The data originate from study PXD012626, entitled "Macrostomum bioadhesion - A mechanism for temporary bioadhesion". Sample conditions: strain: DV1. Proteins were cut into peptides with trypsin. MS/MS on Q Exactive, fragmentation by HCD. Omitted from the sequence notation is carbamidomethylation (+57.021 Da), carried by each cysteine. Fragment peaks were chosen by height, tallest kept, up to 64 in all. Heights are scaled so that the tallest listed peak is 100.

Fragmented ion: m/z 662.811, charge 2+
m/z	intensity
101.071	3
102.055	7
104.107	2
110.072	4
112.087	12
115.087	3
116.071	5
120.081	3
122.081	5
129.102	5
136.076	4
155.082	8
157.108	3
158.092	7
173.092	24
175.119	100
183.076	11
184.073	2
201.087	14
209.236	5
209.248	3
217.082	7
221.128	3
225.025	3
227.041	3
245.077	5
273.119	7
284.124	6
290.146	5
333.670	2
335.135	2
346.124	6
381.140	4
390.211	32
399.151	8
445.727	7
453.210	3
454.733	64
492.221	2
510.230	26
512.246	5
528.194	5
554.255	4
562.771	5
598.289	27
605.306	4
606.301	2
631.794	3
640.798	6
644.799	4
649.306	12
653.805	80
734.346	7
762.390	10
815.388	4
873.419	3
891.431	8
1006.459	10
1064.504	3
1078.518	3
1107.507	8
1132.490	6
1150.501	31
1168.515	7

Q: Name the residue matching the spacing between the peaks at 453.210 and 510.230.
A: The difference is 57.020, which corresponds to glycine (G), residue mass 57.021.

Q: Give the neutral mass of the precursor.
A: 1323.607 Da. Working: subtract the proton mass 1.00728 from the m/z, then multiply by 2.

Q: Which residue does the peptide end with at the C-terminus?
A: Residue: arginine (R).

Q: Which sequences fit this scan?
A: EATDELRGYDR
Confidence in the match: 0.99

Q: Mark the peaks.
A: {"a1": 102.06, "immonium R-17": 112.09, "immonium Y": 136.08, "y1-18": 157.11, "y1-17": 158.09, "a2": 173.09, "y1": 175.12, "b2-18": 183.08, "b2": 201.09, "internal TD": 217.08, "internal DE": 245.08, "y2-17": 273.12, "b3-18": 284.12, "y2": 290.15, "y5^2": 333.67, "internal TDE": 346.12, "y6^2": 390.21, "b4-18": 399.15, "y7-18^2": 445.73, "y3": 453.21, "y7^2": 454.73, "y4-18": 492.22, "y4": 510.23, "y8^2": 512.25, "b5-18": 528.19, "y9-17^2": 554.26, "y9^2": 562.77, "y10^2": 598.29, "y5-17": 649.31, "p-18^2": 653.81, "y6-17": 762.39, "b7": 815.39, "y7-17": 891.43, "y8-17": 1006.46, "y9-17": 1107.51, "b10-18": 1132.49, "b10": 1150.50}

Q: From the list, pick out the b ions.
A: b2, b7 and b10.